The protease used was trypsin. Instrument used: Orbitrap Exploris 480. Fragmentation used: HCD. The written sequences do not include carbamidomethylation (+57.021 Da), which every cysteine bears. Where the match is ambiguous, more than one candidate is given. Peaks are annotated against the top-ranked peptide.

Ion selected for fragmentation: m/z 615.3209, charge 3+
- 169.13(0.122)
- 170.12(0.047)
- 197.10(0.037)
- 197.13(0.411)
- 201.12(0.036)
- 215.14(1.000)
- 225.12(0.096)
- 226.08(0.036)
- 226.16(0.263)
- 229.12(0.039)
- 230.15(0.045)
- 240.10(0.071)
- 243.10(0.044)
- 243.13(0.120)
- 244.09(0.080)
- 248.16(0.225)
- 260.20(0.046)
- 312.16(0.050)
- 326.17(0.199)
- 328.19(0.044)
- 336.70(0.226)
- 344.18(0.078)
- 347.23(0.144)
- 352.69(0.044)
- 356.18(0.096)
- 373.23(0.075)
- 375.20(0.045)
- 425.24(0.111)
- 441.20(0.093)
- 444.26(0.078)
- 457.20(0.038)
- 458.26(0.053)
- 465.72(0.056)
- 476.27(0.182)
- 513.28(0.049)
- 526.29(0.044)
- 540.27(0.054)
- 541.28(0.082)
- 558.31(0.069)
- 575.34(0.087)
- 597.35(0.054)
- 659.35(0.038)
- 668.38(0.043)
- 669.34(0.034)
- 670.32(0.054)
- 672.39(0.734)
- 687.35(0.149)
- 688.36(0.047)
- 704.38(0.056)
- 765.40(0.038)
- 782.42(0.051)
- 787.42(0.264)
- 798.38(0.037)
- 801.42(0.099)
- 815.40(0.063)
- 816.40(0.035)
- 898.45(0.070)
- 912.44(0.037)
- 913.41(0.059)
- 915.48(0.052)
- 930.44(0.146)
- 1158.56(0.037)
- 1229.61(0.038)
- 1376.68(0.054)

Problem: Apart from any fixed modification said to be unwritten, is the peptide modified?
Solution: No modification to report.

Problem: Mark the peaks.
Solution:
248.16	y2 +TK
347.23	y3 +V
476.27	y4 +E
575.34	y5 +V
672.39	y6 +P
336.70	y6++
787.42	y7 +D
915.48	y8 +Q
1158.56	y10 +NE
1229.61	y11 +A
1376.68	y12 +F
801.42	y14++ +PK
243.13	b2 +EL
230.15	y2-H2O
458.26	y4-H2O
328.19	y6-NH3++
898.45	y8-NH3
225.12	b2-H2O
597.35	b5-H2O
668.38	b6-H2O
782.42	b7-H2O
912.44	b8-NH3
215.14	a2
169.13	internal PV-CO
197.13	internal PV
201.12	internal VT
226.08	internal NE-H2O
226.16	internal PK
229.12	internal VE
244.09	internal NE
312.16	internal DPV
326.17	internal PVE
373.23	internal PKF
441.20	internal DPVE
444.26	internal PKFA
526.29	internal PVEVT
558.31	internal PKFAN
687.35	internal PKFANE

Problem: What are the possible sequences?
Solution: ELPKFANEQDPVEVTK, 99%

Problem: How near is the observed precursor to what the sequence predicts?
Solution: The m/z should be 615.3194 in theory, so the error is +2.5 ppm.

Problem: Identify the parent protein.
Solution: Vitellogenin (VG, Q27309), residues 200 to 215 (shared; other genes: 1).